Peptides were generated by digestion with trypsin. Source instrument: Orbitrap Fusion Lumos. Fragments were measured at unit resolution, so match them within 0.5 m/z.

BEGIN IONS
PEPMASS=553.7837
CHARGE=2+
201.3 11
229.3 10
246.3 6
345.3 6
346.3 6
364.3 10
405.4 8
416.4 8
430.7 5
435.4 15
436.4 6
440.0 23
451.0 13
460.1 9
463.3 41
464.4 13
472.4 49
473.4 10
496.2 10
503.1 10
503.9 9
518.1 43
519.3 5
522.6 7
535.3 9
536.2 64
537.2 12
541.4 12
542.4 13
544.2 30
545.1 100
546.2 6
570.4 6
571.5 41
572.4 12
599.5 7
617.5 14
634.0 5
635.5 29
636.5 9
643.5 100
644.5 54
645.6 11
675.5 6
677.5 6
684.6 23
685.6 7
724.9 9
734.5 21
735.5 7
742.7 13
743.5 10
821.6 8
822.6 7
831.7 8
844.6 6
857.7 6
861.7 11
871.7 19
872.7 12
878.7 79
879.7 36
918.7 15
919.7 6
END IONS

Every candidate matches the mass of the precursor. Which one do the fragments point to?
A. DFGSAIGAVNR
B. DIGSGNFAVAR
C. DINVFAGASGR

DIGSGNFAVAR (B).

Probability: 99%
Matched peaks:
mz,ion
246.3,y2
416.4,y4
677.5,y6
734.5,y7
821.6,y8
878.7,y9
440.0,y9^2
229.3,b2
544.2,b6
844.6,b9-NH3
201.3,a2
545.1,prec-H2O^2
735.5,y7 isotope
879.7,y9 isotope